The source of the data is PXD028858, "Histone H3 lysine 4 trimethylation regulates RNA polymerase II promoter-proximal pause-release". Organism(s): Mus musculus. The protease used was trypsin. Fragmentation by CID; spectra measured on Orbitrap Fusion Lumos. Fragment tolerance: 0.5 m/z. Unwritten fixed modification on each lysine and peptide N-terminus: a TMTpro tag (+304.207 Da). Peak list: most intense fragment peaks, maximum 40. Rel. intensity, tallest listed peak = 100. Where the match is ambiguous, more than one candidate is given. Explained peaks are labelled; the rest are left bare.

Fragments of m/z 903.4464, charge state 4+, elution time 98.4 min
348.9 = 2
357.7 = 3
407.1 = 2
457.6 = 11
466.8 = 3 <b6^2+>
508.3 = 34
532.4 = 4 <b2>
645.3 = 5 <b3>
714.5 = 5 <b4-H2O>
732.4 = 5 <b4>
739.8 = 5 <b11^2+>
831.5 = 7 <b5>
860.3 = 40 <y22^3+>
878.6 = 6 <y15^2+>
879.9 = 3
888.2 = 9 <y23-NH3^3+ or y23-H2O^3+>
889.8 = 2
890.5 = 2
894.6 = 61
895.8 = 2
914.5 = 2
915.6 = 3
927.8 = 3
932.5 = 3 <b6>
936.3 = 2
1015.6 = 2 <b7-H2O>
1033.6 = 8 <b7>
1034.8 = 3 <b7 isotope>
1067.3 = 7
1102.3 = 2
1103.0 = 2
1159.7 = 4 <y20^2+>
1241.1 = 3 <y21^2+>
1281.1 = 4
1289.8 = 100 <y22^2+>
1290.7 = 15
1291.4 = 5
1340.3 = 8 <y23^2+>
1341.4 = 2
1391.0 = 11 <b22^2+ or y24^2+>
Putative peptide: LNLSVTTPYNADFDGDEM(+15.99)NLHLPQSLETR [90%]
Molecular formula: C150[13C]7H245N39[15N]2O54S; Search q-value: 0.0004; Species: Mus musculus; Neutral mass: 3609.756 Da; Residues the ladder does not order: L1-N2, N10-A11, D12-D14, G15-R29